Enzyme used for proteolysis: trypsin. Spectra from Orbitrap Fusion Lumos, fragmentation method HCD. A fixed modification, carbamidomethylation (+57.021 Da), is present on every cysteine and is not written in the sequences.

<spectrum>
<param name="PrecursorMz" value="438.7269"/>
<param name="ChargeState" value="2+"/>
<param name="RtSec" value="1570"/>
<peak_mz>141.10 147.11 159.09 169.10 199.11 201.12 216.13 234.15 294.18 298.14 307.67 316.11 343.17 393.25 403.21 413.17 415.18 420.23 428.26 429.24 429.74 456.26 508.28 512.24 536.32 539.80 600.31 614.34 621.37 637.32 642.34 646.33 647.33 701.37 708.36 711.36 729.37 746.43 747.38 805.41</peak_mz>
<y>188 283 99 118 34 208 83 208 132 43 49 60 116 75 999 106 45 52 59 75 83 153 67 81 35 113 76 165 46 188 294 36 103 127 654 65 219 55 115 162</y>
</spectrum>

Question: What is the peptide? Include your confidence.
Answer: APAEDVFK (prob. 0.99)

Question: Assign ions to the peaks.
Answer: 403.21 y7²⁺, 708.36 y6, 147.11 y1, 637.32 y5, 141.10 a2, 805.41 y7, 294.18 y2, 169.10 b2, 413.17 internal PAED, 512.24 internal PAEDV, 393.25 y3, 508.28 y4, 316.11 internal AED, 415.18 internal AEDV, 298.14 internal PAE

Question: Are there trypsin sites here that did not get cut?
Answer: No.